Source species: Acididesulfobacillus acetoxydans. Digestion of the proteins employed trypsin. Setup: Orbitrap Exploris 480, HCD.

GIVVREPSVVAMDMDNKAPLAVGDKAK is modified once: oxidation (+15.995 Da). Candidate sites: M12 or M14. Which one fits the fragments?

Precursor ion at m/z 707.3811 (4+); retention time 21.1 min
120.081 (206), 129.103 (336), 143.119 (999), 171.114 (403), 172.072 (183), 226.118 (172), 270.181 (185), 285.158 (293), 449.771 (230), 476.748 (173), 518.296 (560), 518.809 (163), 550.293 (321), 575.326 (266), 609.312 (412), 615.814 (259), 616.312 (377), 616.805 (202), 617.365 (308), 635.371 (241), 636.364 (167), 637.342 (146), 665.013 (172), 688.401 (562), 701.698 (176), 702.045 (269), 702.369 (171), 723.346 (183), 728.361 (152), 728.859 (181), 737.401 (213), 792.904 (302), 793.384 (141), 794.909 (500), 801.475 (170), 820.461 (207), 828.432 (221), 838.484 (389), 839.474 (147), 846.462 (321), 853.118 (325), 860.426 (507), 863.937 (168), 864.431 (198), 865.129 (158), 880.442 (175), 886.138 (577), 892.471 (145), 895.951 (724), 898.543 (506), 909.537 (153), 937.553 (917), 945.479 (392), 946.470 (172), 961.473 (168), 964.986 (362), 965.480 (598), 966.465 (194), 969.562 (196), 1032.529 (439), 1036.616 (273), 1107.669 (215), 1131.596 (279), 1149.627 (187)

The fragment evidence, y14(2+) at 737.401 and y15(2+) at 794.909, agrees with M14 but not with M12. Site: M14. Peptide: GIVVREPSVVAMDM[Oxidation]DNKAPLAVGDKAK.

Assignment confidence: 0.98
Interpreted peaks: 129.103 [y1-H2O]; 143.119 [a2]; 171.114 [b2]; 270.181 [b3]; 449.771 [y9(2+)]; 518.296 [y5]; 518.809 [b10(2+)]; 617.365 [y6]; 688.401 [y7]; 737.401 [y14(2+)]; 794.909 [y15(2+)]; 801.475 [y8]; 820.461 [b8-H2O]; 828.432 [y16-CH4SO(2+)]; 838.484 [b8]; 853.118 [y24(3+)]; 860.426 [y16(2+)]; 886.138 [y25(3+)]; 895.951 [y17(2+)]; 898.543 [y9]; 937.553 [b9]; 945.479 [y18(2+)]; 964.986 [b18(2+)]; 965.480 [b18(2+) iso1]; 969.562 [y10]; 1036.616 [b10]; 1107.669 [b11]
Likely interfering peptide: GNIVADPETLATSK/2 at m/z 708.38, with 172.072 [b2]; 285.158 [b3]; 846.462 [y8]; 1032.529 [y10]; 1131.596 [y11]